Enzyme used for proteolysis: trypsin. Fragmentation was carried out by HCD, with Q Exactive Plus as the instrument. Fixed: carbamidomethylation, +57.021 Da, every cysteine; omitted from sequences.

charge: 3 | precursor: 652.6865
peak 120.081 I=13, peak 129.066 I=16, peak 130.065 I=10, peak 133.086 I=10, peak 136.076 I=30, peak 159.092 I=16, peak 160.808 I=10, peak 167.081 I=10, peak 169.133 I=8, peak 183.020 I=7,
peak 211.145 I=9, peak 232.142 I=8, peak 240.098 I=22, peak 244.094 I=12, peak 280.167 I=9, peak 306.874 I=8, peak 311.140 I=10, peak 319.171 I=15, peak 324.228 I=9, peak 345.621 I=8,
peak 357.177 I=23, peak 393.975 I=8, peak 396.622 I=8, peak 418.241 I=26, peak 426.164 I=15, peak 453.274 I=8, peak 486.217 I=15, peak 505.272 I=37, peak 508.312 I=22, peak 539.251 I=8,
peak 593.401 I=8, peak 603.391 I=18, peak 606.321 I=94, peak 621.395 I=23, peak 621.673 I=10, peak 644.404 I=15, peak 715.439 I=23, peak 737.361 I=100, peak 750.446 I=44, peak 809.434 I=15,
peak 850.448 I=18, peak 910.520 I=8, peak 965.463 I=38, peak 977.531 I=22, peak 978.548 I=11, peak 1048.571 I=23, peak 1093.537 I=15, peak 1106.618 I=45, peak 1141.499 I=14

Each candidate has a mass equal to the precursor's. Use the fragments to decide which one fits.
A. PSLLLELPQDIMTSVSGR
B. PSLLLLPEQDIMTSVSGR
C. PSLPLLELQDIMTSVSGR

Chosen: C (PSLPLLELQDIMTSVSGR). The number of matched b and y ions is 10 for A, 10 for B and 13 for C.

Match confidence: 0.99
Identified fragments: y2 (232.142), y3 (319.171), y4 (418.241), y5 (505.272), y6 (606.321), y7 (737.361), y8 (850.448), y9 (965.463), y10 (1093.537), b5 (508.312), b6 (621.395), b7 (750.446), b10 (1106.618), b2-18 (167.081), b3-18 (280.167), b6-18 (603.391), a6 (593.401), internal LP (211.145), internal QD (244.094), internal LPL (324.228), internal LQD (357.177), internal PLLE (453.274), internal ELQD (486.217)